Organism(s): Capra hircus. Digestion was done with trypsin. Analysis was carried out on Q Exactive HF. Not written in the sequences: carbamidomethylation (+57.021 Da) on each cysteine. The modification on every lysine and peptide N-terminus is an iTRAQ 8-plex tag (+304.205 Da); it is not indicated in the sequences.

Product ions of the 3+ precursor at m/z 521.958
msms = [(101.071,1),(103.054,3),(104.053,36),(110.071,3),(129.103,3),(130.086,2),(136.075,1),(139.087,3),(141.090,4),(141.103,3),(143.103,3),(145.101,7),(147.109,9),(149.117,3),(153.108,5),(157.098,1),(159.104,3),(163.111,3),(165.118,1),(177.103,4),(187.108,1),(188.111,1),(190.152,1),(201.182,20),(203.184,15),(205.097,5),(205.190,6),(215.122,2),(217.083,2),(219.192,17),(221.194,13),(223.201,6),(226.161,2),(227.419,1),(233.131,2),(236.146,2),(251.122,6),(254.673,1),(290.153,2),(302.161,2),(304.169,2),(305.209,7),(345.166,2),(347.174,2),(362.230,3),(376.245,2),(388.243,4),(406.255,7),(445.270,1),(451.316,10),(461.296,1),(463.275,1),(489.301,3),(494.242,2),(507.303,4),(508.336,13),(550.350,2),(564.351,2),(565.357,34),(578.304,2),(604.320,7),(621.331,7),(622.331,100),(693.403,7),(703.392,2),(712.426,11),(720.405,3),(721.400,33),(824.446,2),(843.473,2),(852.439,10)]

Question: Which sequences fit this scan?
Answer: {"TTDVMFGGK": 0.99}

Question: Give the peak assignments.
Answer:
ion	m/z
imm. M	104.053
int(FG-CO)	177.103
int(FG)	205.097
y1(2+)	226.161
y2(2+)	254.673
tag ion	305.209
b1	406.255
y1	451.316
b2	507.303
y2	508.336
y3	565.357
b3-H2O	604.320
b3	622.331
a4	693.403
b4-H2O	703.392
y4	712.426
b4	721.400
a5	824.446
y5	843.473
b5	852.439

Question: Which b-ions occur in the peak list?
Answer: b1, b2, b3, b4 and b5.

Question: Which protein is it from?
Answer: Adenosylhomocysteinase like 1 (AHCYL1, A0A452FSG9), residues 304 to 312 (not unique: other genes encoding it, 4).